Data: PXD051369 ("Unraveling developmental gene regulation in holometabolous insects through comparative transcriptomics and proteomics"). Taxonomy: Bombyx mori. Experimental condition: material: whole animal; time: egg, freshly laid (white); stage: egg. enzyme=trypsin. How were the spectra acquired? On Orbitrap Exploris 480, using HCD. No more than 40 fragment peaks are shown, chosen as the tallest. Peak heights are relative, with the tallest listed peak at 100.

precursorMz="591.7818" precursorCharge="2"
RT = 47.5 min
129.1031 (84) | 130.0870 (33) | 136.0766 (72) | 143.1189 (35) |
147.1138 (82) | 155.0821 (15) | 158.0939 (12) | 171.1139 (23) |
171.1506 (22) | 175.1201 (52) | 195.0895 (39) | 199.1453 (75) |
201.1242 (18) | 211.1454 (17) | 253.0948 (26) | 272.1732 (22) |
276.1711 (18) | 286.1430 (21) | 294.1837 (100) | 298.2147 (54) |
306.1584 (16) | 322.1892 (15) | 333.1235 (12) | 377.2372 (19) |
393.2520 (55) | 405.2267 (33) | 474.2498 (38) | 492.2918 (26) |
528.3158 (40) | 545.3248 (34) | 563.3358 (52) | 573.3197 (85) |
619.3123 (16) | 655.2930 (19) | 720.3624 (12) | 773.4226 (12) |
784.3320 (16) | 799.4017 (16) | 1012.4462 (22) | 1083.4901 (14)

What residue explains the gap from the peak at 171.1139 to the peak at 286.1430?
That is a gap of 115.0291, so it matches aspartate (D) (residue mass 115.0269).

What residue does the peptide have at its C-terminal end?
Lysine, K.

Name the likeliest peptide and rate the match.
VADLEC[Carbamidomethyl]ANYK (99%)

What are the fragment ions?
y1 +K = 147.1138, y5 = 655.2930, y6 +E = 784.3320, y8 +DL = 1012.4462, y9 +A = 1083.4901, b2 +VA = 171.1139, b3 +D = 286.1430, y1-18 = 129.1031, y1-17 = 130.0870, a2 = 143.1189, Imm-Y = 136.0766

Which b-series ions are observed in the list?
b2 and b3.

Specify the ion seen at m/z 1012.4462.
At m/z 1012.4462: y8, corresponding to the last 8 residues (DLECANYK), charge 1+.